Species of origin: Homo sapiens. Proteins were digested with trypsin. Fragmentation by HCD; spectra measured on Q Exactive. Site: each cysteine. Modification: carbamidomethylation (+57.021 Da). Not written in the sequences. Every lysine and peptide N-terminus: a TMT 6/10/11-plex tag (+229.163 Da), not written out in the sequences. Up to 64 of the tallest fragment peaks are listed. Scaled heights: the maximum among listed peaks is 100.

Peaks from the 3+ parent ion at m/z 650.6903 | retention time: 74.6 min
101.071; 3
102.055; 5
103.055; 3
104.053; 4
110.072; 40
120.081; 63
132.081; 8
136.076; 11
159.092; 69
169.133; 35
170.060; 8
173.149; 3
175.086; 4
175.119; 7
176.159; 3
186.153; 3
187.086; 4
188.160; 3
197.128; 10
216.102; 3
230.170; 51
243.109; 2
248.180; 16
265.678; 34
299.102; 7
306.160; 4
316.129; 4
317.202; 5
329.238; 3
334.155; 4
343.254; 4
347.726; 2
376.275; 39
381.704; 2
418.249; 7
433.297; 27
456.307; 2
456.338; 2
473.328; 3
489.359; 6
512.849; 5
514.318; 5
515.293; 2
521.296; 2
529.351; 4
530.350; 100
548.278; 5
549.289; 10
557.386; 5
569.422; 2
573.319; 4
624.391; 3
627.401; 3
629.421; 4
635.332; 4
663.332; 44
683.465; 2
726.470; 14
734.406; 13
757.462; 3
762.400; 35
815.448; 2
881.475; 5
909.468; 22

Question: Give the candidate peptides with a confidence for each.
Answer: STMNVFWEPVPGK
ID confidence: 99%

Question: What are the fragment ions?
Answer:
376.275 → y1
433.297 → y2
530.350 → y3
265.678 → y3 2+
629.421 → y4
726.470 → y5
521.296 → y7 2+
317.202 → b1
418.249 → b2
549.289 → b3
663.332 → b4
762.400 → b5
909.468 → b6
734.406 → a5
881.475 → a6
169.133 → internal-PV-CO
197.128 → internal-PV
306.160 → internal-FW-CO
316.129 → internal-WE
334.155 → internal-FW
102.055 → immonium E
104.053 → immonium M
120.081 → immonium F
159.092 → immonium W
230.170 → intact tag

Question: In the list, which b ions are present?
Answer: b1, b2, b3, b4, b5 and b6.

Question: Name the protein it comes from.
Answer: Collagen alpha-1(XII) chain (COL12A1, Q99715), residues 1580 to 1592.

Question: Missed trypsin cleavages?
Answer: No, none.